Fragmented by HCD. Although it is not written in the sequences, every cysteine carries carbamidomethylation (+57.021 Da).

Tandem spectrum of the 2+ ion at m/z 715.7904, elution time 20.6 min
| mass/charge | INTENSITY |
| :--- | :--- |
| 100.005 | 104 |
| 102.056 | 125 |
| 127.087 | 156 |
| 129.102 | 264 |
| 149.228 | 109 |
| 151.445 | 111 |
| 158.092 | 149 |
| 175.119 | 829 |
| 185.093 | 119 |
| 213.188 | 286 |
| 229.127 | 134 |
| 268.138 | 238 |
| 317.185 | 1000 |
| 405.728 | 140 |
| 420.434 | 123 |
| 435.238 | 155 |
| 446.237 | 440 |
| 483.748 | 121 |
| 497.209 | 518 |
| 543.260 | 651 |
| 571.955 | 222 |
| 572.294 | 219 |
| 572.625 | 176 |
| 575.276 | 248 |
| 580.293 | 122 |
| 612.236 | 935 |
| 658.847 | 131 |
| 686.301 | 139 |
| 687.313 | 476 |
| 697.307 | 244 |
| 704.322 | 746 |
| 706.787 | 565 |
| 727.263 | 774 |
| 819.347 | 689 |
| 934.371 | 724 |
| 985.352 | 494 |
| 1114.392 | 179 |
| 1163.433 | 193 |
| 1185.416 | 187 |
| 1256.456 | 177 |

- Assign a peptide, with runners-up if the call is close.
  (-17.03)-QRNDDDEEEAAR
Certainty: confident

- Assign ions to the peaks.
  102.056	imm(E)
158.092	y1-NH3
175.119	y1
229.127	y2-NH3
268.138	b2
446.237	y4
497.209	b4
575.276	y5
612.236	b5
686.301	y6-H2O
704.322	y6
706.787	p-H2O^2
727.263	b6
819.347	y7
934.371	y8
985.352	b8
1114.392	b9
1163.433	y10
1185.416	b10
1256.456	b11

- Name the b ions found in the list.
  b2, b4, b5, b6, b8, b9, b10 and b11.

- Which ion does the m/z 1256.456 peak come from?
  Identity of m/z 1256.456: b11 - the first 11 residues (QRNDDDEEEAA), charge 1+.

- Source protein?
  Caldesmon (CALD1, Q05682), residues 28 to 39.

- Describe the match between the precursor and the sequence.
  The theoretical value, m/z 715.7926, yields a relative error of -3.0 ppm.